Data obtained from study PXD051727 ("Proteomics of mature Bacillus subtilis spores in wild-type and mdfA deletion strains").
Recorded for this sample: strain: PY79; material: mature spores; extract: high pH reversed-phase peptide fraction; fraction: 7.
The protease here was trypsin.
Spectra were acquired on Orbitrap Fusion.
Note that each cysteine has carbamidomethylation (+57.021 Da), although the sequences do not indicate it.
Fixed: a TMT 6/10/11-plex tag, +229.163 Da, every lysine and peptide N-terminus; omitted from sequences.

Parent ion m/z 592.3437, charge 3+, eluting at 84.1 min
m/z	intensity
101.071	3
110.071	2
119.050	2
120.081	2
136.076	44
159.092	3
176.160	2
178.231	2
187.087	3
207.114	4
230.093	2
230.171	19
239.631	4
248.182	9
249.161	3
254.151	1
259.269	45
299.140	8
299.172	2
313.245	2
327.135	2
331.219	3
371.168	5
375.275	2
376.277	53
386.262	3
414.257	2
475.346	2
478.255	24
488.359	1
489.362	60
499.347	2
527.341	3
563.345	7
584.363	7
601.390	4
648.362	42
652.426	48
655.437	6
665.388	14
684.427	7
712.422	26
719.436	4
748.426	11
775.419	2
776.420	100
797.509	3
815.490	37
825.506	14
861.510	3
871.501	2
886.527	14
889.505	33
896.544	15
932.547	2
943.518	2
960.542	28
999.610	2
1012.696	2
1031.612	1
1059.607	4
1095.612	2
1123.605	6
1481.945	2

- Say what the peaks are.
  y1 +K at 376.277, y2 +L at 489.362, y3 +Y at 652.426, y4 +Y at 815.490, y5 +A at 886.527, y6 +L at 999.610, b1 +T at 331.219, b2 +M[Oxidation] at 478.255, b4 +LG at 648.362, b5 +Q at 776.420, b6 +L at 889.505, b7 +A at 960.542, b8 +Y at 1123.605, b2-CH4SO at 414.257, b3-CH4SO at 527.341, b4-CH4SO at 584.363, b5-CH4SO at 712.422, b6-CH4SO at 825.506, b6-H2O at 871.501, b7-CH4SO at 896.544, b7-NH3 at 943.518, b8-CH4SO at 1059.607, a3 at 563.345, a5 at 748.426, a6 at 861.510, a7 at 932.547, a8 at 1095.612, int(YY-CO) at 299.140, int(LGQ) at 299.172, int(YY) at 327.135, immonium Q at 101.071, immonium Y at 136.076, cleaved tag at 230.171

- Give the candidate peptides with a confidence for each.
  TM[Oxidation]LGQLAYYLK (confident, 99%)

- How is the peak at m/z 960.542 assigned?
  Identity of m/z 960.542: b7 - the first 7 residues (TMLGQLA), charge 1+.

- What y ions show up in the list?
  y1, y2, y3, y4, y5 and y6.

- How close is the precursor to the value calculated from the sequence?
  Using the theoretical m/z of 592.3441, one obtains an error of -0.7 ppm.